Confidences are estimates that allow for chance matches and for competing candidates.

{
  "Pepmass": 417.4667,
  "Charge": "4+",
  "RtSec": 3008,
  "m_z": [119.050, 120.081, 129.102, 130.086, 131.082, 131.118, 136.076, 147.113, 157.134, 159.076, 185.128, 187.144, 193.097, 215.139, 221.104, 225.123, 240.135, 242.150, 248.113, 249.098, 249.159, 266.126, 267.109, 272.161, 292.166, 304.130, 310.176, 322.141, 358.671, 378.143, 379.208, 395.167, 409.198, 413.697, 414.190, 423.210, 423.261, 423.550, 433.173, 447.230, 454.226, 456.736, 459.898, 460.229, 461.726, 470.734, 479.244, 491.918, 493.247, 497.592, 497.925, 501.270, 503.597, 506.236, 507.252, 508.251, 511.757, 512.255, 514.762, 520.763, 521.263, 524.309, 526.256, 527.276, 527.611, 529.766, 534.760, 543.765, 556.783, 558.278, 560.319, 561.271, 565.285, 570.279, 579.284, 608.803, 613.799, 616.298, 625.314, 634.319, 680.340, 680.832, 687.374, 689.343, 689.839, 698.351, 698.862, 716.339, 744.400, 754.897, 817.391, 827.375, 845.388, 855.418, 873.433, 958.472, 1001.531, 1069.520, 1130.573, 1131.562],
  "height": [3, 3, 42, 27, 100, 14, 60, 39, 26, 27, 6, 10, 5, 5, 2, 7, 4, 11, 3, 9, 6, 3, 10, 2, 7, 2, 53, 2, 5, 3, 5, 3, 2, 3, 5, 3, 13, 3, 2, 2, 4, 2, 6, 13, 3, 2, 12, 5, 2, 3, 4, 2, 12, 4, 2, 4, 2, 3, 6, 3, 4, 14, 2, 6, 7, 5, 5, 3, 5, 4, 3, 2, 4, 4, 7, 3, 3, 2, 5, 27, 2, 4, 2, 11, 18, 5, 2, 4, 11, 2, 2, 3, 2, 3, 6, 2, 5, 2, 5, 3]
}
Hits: {"SALQHEKEGYTIYK": "99%"}
Mods: none; Elemental formula: C75H115N19O24; Calculated monoisotopic mass: 1665.8362 Da; Precursor mass error: +0.9 ppm; Matched intensity: 73%; Cleavages seen: 13 of 13; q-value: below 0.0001; Residues the ladder does not order: none
Explained peaks:
147.113: y1
310.176: y2
423.261: y3
524.309: y4
687.374: y5
744.400: y6
873.433: y7
1001.531: y8
501.270: y8(2+)
1130.573: y9
634.319: y10(2+)
698.351: y11(2+)
754.897: y12(2+)
503.597: y12(3+)
527.276: y13(3+)
159.076: b2
272.161: b3
129.102: y1-H2O
130.086: y1-NH3
292.166: y2-H2O
855.418: y7-H2O
556.783: y9-H2O(2+)
625.314: y10-H2O(2+)
689.343: y11-H2O(2+)
689.839: y11-NH3(2+)
613.799: b11-H2O(2+)
131.082: a2
157.134: internal AL-CO
185.128: internal AL
187.144: internal TI-CO
215.139: internal TI
242.150: internal LQ
249.098: internal HE-H2O
266.126: internal QH
267.109: internal HE
304.130: internal GYT-H2O
322.141: internal GYT
379.208: internal LQH
395.167: internal QHE
508.251: internal LQHE
136.076: immonium Y
527.611: y13(3+) iso1

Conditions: The study's record names Homo sapiens and Mus musculus. The peptides come from proteins digested with trypsin. Note that the instrument was Q Exactive.